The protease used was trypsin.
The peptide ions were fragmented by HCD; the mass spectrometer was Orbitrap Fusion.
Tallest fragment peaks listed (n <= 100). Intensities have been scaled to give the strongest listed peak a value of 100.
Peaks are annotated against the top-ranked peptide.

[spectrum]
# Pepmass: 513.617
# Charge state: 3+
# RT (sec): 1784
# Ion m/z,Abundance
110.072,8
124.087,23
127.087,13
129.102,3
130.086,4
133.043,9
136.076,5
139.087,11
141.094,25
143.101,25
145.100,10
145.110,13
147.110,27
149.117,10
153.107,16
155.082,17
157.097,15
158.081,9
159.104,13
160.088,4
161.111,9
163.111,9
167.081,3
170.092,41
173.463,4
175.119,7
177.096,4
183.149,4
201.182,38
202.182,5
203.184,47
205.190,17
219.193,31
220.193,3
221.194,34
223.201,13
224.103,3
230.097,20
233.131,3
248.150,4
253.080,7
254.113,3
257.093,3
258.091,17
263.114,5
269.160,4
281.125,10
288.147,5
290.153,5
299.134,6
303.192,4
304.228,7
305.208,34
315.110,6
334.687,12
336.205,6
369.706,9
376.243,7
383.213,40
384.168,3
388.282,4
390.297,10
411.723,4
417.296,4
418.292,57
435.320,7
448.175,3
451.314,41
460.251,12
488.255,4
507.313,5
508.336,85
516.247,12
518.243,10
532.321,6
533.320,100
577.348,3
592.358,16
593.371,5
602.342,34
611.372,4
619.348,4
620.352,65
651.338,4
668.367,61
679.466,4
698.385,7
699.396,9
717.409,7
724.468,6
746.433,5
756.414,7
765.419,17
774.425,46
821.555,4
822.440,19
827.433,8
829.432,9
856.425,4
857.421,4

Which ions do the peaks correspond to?
451.31  y1 +K[iTRAQ8plex]
508.34  y2 +G
668.37  y3 +C[Carbamidomethyl]
334.69  y3 2+
765.42  y4 +P
383.21  y4 2+
822.44  y5 +G
411.72  y5 2+
460.25  y6 2+ +P
418.29  b1 +[iTRAQ8plex]-L
533.32  b2 +D
620.35  b3 +S
717.41  b4 +P
774.43  b5 +G
651.34  y3-NH3
602.34  b3-H2O
699.40  b4-H2O
756.41  b5-H2O
390.30  a1
592.36  a3
746.43  a5
127.09  int(PG-CO)
155.08  int(PG)
230.10  int(PC[Carbamidomethyl]-CO)
258.09  int(PC[Carbamidomethyl])
315.11  int(GPC[Carbamidomethyl])
133.04  Imm-C(cam)

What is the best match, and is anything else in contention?
1) [iTRAQ8plex]-LDSPGPC[Carbamidomethyl]GK[iTRAQ8plex] (prob. 0.99)

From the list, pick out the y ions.
y1, y2, y3, y4, y5 and y6.

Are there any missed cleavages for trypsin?
No.

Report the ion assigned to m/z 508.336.
The peak at m/z 508.336 comes from y2, that is, the last 2 residues (GK), charge 1+.

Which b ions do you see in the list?
b1, b2, b3, b4 and b5.